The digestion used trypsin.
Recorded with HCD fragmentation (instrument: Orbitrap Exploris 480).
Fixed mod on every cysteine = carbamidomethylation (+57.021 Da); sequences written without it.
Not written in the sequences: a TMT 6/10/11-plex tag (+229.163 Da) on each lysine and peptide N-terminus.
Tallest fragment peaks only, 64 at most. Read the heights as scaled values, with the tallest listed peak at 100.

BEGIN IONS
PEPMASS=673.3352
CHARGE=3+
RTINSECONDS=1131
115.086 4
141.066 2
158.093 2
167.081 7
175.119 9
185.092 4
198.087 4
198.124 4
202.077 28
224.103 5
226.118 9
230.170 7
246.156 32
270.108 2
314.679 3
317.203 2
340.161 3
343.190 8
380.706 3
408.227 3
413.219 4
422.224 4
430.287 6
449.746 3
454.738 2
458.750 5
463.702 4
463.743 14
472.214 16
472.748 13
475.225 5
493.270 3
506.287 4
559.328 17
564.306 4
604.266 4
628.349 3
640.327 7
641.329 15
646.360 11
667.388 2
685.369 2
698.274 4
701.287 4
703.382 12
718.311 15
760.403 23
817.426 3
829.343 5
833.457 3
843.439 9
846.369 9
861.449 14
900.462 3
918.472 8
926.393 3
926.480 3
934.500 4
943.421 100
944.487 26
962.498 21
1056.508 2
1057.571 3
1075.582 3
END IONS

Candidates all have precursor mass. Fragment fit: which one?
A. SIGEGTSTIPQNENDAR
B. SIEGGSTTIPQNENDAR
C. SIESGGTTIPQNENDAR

Result: C, SIESGGTTIPQNENDAR. b and y ions matched in the spectrum: 14 for A, 16 for B and 18 for C.

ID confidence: 0.99
Ions assigned: 158.093 y1-NH3, 175.119 y1, 198.124 int(PQ-CO), 226.118 int(PQ), 230.170 tag ion, 246.156 y2, 317.203 b1, 340.161 int(PQN), 430.287 b2, 463.702 y8-NH3^2+, 472.214 y8^2+, 475.225 y4, 559.328 b3, 604.266 y5, 628.349 b4-H2O, 646.360 b4, 685.369 b5-H2O, 698.274 int(PQNEND), 701.287 y6-NH3, 703.382 b5, 718.311 y6, 760.403 b6, 829.343 y7-NH3, 833.457 a7, 843.439 b7-H2O, 846.369 y7, 861.449 b7, 926.393 y8-NH3, 934.500 a8, 943.421 y8, 944.487 b8-H2O, 962.498 b8, 1056.508 y9, 1057.571 b9-H2O, 1075.582 b9